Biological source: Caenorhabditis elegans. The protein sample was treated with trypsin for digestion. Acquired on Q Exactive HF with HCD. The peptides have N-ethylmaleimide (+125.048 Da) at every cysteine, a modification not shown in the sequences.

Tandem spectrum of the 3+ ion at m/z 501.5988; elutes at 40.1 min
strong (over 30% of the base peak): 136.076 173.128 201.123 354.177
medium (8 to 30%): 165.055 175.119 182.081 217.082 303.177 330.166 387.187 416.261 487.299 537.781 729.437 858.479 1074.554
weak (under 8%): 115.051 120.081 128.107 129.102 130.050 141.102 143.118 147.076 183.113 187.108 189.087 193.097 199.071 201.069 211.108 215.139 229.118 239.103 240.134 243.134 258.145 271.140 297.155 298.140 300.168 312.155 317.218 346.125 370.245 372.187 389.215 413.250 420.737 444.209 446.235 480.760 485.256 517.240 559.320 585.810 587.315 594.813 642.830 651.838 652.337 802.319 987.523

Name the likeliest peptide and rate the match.
SLEVSEEK[GG]ALQR
Reliability: very strong
Competing matches: none

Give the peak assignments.
173.128 a(2), 175.119 y(1), 183.113 b(2)-18, 187.108 int. VS, 189.087 int. SE-28, 199.071 int. SE-18, 201.123 b(2), 211.108 int. EV-18, 215.139 int. LE-28, 217.082 int. SE, 229.118 int. EV, 243.134 int. LE, 303.177 y(2), 312.155 b(3)-18, 330.166 b(3), 346.125 int. SEE, 354.177 int. EK[GG]-18, 372.187 int. EK[GG], 416.261 y(3), 420.737 y(6)-18^2, 485.256 y(7)-18^2, 487.299 y(4), 537.781 y(8)^2, 587.315 y(9)^2, 642.830 y(10)-18^2, 651.838 y(10)^2, 652.337 y(10)^2 M+1, 729.437 y(5), 858.479 y(6), 987.523 y(7), 1074.554 y(8)